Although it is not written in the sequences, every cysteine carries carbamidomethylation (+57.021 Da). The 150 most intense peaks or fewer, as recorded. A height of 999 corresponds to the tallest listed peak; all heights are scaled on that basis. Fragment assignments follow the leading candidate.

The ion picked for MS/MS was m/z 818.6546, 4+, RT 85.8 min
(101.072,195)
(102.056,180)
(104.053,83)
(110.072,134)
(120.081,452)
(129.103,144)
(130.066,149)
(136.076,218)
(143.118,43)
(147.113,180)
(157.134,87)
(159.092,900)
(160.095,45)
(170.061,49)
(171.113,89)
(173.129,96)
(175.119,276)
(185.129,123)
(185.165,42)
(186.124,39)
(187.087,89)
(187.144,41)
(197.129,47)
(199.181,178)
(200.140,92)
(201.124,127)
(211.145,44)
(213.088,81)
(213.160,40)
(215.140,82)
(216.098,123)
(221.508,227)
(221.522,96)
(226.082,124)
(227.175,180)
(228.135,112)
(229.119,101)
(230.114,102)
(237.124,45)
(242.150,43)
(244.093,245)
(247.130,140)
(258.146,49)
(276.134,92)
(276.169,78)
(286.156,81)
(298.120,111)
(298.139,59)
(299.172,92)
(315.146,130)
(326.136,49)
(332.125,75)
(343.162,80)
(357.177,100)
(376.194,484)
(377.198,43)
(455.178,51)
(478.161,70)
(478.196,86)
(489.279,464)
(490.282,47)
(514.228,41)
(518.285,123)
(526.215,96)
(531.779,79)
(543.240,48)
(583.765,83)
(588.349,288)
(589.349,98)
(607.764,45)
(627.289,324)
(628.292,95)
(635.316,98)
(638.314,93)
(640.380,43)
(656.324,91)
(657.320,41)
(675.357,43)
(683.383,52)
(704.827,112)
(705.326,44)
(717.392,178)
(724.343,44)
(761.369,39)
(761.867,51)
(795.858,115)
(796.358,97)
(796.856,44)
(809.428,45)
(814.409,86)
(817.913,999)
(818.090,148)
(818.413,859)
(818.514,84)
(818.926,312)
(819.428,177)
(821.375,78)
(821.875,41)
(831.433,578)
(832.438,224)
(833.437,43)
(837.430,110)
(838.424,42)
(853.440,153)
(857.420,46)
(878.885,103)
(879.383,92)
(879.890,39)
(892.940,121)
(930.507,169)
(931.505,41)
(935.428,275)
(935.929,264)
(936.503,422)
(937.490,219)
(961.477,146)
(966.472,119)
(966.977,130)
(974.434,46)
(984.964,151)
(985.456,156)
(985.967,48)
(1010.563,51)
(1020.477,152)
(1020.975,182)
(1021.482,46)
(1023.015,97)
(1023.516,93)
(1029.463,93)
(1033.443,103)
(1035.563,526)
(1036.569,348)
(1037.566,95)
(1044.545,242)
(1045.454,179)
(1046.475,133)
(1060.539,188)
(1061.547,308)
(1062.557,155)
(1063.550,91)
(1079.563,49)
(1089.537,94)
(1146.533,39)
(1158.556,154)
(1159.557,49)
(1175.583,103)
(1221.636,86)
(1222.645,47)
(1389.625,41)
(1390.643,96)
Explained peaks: {"175.119": "y1+", "376.194": "y3+", "489.279": "y4+", "588.349": "y5+", "717.392": "y6+", "831.433": "y7+", "930.507": "y8+", "1044.545": "y9+", "1175.583": "y10+", "228.135": "b2+", "343.162": "b3+", "627.289": "b5+", "724.343": "b6+", "837.430": "b7+", "936.503": "b8+", "1035.563": "b9+", "518.285": "b9++", "1221.636": "b10+", "675.357": "b11++", "814.409": "y7-NH3+", "1158.556": "y10-NH3+", "326.136": "b3-NH3+", "200.140": "a2+", "809.428": "a7+", "173.129": "IS-CO internal", "185.165": "LV-CO internal", "201.124": "IS internal", "211.145": "PL internal", "213.160": "LV internal", "216.098": "TN internal", "226.082": "NE-H2O internal", "229.119": "EV internal", "230.114": "QT internal", "244.093": "NE internal", "286.156": "VW internal", "315.146": "WQ internal", "101.072": "imm. Q", "102.056": "imm. E", "104.053": "imm. M", "110.072": "imm. H", "120.081": "imm. F", "159.092": "imm. W", "160.095": "imm. W M+1", "377.198": "y3+ M+1", "490.282": "y4+ M+1", "589.349": "y5+ M+1", "628.292": "b5+ M+1", "832.438": "y7+ M+1", "833.437": "y7+ M+2", "931.505": "y8+ M+1", "1036.569": "b9+ M+1", "1037.566": "b9+ M+2", "1159.557": "y10-NH3+ M+1", "1222.645": "b10+ M+1"}
Candidate: LNDHFPLVVWQTGSGTQTNMNVNEVISNR via the M+1 peak
Assignment confidence: 0.85
Runners-up: nothing close
Molecular formula: C141H220N42O46S
Share of listed intensity explained: 45%
Bonds covered: 18 of 28
Protein's organism: Homo sapiens
Measured neutral mass: 3270.589 Da (M+1 peak)
Residues whose order the peaks leave open: L1-N2, H4-F5, T12-N19, S27-N28

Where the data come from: Origin (species): Homo sapiens. Recorded for this sample: material: kidney tissue; method: LC-MS/MS, Q Exactive HF. The peptides result from digestion with trypsin. Fragmentation was done with HCD.